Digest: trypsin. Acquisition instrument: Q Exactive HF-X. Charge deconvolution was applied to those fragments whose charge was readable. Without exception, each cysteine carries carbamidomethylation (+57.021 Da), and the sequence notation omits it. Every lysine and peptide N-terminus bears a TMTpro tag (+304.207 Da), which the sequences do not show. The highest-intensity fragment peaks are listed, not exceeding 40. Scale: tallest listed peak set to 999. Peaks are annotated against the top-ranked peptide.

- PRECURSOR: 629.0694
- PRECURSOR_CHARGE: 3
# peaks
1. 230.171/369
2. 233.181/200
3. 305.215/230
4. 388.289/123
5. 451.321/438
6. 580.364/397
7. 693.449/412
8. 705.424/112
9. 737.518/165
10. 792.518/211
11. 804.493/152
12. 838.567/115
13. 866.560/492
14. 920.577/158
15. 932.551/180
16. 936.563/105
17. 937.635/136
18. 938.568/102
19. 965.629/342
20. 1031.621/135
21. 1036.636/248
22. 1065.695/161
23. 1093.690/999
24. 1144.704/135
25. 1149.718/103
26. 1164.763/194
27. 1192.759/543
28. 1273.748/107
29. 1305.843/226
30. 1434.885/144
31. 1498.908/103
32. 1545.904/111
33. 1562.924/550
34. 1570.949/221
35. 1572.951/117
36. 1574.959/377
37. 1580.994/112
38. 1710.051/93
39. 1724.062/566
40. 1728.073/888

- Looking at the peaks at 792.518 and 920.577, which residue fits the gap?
  The distance between the peaks is 128.059, which fits the residue mass of glutamine (Q), 128.059.

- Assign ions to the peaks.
  305.215 (intact tag); 451.321 (y1); 580.364 (y2); 693.449 (y3); 737.518 (b1); 792.518 (y4); 838.567 (a2); 866.560 (b2); 920.577 (y5); 937.635 (a3); 965.629 (b3); 1065.695 (a4); 1093.690 (b4); 1164.763 (a5); 1192.759 (b5); 1305.843 (b6); 1434.885 (b7)

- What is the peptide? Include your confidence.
  KEVQVIEK
ID confidence: 0.99
Alternatives: none